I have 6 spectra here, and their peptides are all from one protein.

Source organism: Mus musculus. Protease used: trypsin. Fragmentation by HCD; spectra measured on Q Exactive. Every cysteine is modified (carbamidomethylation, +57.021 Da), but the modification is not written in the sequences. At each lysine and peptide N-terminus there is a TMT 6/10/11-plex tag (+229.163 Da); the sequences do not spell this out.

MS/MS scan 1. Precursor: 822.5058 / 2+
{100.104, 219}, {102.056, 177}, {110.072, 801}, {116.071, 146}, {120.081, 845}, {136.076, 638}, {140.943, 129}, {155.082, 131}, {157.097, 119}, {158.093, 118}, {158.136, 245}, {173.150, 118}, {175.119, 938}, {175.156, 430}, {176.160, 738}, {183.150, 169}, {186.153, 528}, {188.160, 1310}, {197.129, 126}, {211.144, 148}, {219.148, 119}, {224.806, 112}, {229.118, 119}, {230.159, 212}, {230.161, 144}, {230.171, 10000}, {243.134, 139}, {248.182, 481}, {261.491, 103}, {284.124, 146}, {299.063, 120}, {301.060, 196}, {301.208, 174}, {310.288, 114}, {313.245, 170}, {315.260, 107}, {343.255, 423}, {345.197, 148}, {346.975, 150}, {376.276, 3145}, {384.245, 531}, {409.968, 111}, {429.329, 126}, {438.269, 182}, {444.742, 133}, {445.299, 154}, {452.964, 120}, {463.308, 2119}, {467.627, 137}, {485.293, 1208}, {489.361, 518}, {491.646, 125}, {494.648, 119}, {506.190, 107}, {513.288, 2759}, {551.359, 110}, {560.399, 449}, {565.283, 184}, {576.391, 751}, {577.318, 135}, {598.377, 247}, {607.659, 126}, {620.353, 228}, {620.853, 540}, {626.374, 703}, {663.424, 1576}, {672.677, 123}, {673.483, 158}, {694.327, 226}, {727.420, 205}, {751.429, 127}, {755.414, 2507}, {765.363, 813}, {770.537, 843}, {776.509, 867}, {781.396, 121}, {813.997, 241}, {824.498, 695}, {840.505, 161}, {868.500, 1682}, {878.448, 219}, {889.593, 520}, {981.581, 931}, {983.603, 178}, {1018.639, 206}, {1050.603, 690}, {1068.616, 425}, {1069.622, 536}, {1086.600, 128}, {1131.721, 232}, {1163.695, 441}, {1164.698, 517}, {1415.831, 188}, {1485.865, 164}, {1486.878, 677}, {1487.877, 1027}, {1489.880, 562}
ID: PGELEILSISK [99%]
Fragment ions:
m/z 230.17: tag ion
m/z 376.28: y1
m/z 513.29: b3
m/z 755.41: b5
m/z 463.31: y2
m/z 868.50: b6
m/z 663.42: y4
m/z 485.29: a3
m/z 981.58: b7
m/z 776.51: y5
m/z 576.39: y3
m/z 626.37: b4
m/z 1050.60: b8-H2O
m/z 1069.62: b8 13C
m/z 384.25: b2
m/z 889.59: y6
m/z 1164.70: b9-H2O 13C
m/z 1163.70: b9-H2O
m/z 1068.62: b8
m/z 598.38: a4
m/z 814.00: p-NH3^2
m/z 1131.72: y8
m/z 1018.64: y7
m/z 727.42: a5
m/z 102.06: Imm-E
m/z 840.51: a6
m/z 445.30: y6^2

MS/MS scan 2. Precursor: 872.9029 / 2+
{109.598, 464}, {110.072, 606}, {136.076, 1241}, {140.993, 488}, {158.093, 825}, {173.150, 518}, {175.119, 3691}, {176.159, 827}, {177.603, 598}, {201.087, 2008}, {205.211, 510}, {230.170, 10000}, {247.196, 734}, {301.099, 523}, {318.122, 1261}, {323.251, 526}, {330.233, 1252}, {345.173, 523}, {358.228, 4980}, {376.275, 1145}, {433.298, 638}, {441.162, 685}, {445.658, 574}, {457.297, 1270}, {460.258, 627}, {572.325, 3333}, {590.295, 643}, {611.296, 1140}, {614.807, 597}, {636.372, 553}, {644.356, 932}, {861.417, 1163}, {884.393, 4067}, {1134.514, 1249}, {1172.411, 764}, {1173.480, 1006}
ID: QVDSSDSGEYICR [99%]
Fragment ions:
m/z 230.17: tag ion
m/z 358.23: b1
m/z 884.39: y7
m/z 175.12: y1
m/z 572.33: b3
m/z 457.30: b2
m/z 318.12: y2-NH3
m/z 330.23: a1
m/z 1134.51: b9
m/z 136.08: Imm-Y
m/z 861.42: b6
m/z 611.30: y4
m/z 1173.48: y10
m/z 158.09: y1-NH3

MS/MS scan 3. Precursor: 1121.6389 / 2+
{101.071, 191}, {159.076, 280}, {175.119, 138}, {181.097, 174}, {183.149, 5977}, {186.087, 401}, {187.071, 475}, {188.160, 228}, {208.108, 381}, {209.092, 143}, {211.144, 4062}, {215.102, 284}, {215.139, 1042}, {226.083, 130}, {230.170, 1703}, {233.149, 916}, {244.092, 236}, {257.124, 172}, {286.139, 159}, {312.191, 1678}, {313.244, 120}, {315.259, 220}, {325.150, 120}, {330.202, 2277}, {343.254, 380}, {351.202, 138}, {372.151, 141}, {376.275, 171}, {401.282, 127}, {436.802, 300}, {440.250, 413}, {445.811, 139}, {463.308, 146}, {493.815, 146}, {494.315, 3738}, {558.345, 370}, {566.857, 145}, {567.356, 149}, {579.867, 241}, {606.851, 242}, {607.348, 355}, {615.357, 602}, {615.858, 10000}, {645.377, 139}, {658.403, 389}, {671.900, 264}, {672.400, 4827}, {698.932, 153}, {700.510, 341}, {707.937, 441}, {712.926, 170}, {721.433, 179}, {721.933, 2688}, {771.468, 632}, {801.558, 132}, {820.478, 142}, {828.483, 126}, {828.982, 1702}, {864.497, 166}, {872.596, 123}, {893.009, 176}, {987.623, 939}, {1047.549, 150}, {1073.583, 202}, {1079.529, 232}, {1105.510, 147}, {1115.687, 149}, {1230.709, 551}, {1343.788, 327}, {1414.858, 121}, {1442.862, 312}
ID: IKTADQDLVVDAGQPLT [99%]
Fragment ions:
m/z 672.40: b8^2
m/z 721.93: b9^2
m/z 330.20: y3
m/z 230.17: tag ion
m/z 828.98: b11^2
m/z 312.19: y3-H2O
m/z 215.14: y2-H2O
m/z 987.62: b5
m/z 233.15: y2
m/z 771.47: b10^2
m/z 1230.71: b7
m/z 440.25: y4-H2O
m/z 343.25: b1
m/z 700.51: b2
m/z 1343.79: b8
m/z 1442.86: b9
m/z 244.09: int(DAG)
m/z 315.26: a1
m/z 101.07: Imm-Q
m/z 893.01: b13^2
m/z 257.12: int(AGQ)
m/z 712.93: b9-H2O^2
m/z 864.50: b12^2
m/z 286.14: int(VDA)
m/z 1115.69: b6
m/z 372.15: int(DAGQ)
m/z 645.38: int(KTAD)
m/z 801.56: b3
m/z 872.60: b4
m/z 1414.86: a9

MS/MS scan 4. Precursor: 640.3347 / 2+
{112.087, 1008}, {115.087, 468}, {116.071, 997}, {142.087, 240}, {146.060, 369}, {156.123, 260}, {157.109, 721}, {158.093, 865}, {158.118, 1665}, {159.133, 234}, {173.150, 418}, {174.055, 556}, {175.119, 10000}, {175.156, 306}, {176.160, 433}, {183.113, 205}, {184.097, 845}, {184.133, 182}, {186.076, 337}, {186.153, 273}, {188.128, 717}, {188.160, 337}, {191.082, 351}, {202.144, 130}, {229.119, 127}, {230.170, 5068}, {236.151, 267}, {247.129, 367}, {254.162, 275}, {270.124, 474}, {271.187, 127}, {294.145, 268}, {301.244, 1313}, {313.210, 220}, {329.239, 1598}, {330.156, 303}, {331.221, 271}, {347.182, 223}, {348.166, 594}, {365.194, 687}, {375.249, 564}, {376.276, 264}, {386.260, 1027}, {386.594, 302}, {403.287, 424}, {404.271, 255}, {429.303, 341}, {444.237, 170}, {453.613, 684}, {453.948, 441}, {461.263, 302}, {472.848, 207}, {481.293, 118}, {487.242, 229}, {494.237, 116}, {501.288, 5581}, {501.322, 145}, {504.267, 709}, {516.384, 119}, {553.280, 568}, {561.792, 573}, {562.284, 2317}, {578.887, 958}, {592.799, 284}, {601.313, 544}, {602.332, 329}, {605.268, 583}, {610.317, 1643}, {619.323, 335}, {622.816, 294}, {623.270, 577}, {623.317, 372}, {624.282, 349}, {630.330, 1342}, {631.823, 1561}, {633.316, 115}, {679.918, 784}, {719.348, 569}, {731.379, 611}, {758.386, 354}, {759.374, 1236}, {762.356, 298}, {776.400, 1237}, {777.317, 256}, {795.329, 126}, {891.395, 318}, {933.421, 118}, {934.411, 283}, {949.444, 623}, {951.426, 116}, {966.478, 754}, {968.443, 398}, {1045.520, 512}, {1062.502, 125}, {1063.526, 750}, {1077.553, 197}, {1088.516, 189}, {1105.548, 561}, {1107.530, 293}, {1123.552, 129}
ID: VGDEEW(+3.99)RR [90%]
Fragment ions:
m/z 175.12: y1
m/z 501.29: b3
m/z 230.17: tag ion
m/z 329.24: b1
m/z 631.82: p-NH3^2
m/z 630.33: b4
m/z 301.24: a1
m/z 759.37: b5
m/z 386.26: b2
m/z 112.09: Imm-R-NH3
m/z 158.09: y1-NH3
m/z 157.11: y1-H2O
m/z 504.27: y3-NH3
m/z 949.44: b6
m/z 731.38: a5
m/z 605.27: int(EEW(+3.99)R)
m/z 553.28: b7^2
m/z 1105.55: b7
m/z 602.33: a4
m/z 762.36: y5-NH3
m/z 331.22: y2
m/z 347.18: int(W(+3.99)R)
m/z 313.21: y2-H2O
m/z 1077.55: a7
m/z 1088.52: b7-NH3
m/z 933.42: y7-H2O
m/z 951.43: y7
m/z 633.32: y4-NH3

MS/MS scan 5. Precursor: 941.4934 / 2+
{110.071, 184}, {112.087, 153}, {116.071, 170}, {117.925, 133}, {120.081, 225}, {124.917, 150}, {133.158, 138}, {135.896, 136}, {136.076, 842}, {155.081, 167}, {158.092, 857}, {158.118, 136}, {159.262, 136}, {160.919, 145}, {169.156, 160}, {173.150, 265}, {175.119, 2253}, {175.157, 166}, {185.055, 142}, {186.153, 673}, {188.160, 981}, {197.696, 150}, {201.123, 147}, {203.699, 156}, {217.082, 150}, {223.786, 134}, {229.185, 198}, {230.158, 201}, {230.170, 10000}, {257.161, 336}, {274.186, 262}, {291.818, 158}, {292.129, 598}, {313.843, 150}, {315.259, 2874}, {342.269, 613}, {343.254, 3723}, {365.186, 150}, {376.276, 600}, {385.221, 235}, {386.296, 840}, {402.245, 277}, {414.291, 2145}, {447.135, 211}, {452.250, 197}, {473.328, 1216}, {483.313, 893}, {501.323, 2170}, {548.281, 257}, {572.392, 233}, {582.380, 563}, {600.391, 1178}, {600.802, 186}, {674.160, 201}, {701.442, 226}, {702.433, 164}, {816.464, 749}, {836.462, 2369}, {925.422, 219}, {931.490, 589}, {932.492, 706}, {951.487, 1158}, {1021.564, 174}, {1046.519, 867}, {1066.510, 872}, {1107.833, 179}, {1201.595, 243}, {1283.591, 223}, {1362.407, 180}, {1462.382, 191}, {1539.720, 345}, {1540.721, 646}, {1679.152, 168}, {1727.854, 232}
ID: IASVTDDDATVYQVR [99%]
Fragment ions:
m/z 230.17: tag ion
m/z 343.25: b1
m/z 315.26: a1
m/z 836.46: y7
m/z 175.12: y1
m/z 501.32: b3
m/z 414.29: b2
m/z 473.33: a3
m/z 600.39: b4
m/z 951.49: y8
m/z 483.31: b3-H2O
m/z 1066.51: y9
m/z 1046.52: b8
m/z 158.09: y1-NH3
m/z 136.08: Imm-Y
m/z 386.30: a2
m/z 816.46: b6
m/z 932.49: p-H2O^2
m/z 292.13: int(YQ)
m/z 931.49: b7
m/z 582.38: b4-H2O
m/z 1539.72: y14
m/z 257.16: y2-NH3
m/z 402.25: y3
m/z 274.19: y2
m/z 548.28: y4-NH3
m/z 385.22: y3-NH3
m/z 572.39: a4
m/z 701.44: b5
m/z 447.14: int(TDDD)
m/z 112.09: Imm-R-NH3
m/z 217.08: int(TD)
m/z 201.12: int(VT)

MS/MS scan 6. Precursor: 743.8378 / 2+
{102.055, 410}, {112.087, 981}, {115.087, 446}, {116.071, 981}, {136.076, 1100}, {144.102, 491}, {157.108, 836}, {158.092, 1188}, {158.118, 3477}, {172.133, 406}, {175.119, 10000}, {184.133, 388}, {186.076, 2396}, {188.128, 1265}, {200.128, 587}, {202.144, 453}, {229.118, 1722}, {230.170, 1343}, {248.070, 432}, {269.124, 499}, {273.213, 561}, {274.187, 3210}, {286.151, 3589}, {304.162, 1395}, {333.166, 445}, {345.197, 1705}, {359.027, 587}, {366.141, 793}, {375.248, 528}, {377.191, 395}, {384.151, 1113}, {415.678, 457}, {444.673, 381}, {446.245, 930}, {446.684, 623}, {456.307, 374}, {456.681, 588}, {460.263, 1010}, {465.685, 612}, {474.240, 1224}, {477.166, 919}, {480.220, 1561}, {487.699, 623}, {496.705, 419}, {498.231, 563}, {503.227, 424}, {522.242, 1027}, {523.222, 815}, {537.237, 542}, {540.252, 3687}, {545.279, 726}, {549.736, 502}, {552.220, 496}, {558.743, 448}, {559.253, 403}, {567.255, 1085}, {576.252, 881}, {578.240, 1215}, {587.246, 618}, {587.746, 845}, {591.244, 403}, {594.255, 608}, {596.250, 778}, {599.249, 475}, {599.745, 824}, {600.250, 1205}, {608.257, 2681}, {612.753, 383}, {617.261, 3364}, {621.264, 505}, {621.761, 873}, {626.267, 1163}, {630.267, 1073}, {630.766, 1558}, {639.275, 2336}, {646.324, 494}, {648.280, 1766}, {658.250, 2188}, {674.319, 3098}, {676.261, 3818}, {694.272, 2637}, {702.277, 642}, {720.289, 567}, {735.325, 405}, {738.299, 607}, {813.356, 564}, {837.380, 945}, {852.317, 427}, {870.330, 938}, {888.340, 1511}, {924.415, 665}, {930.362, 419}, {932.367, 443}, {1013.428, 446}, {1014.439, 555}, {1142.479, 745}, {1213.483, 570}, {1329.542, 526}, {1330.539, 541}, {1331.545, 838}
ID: DEAEYSCEVR [99%]
Fragment ions:
m/z 175.12: y1
m/z 274.19: y2
m/z 674.32: b4
m/z 345.20: b1
m/z 230.17: tag ion
m/z 474.24: b2
m/z 158.09: y1-NH3
m/z 136.08: Imm-Y
m/z 112.09: Imm-R-NH3
m/z 837.38: b5
m/z 446.25: a2
m/z 157.11: y1-H2O
m/z 1142.48: y9
m/z 545.28: b3
m/z 924.42: b6
m/z 1213.48: b8
m/z 813.36: y6
m/z 1014.44: y8 13C
m/z 646.32: a4
m/z 1013.43: y8
m/z 102.06: Imm-E
m/z 735.33: p-NH3^2

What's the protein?
Titin (Ttn, A2ASS6).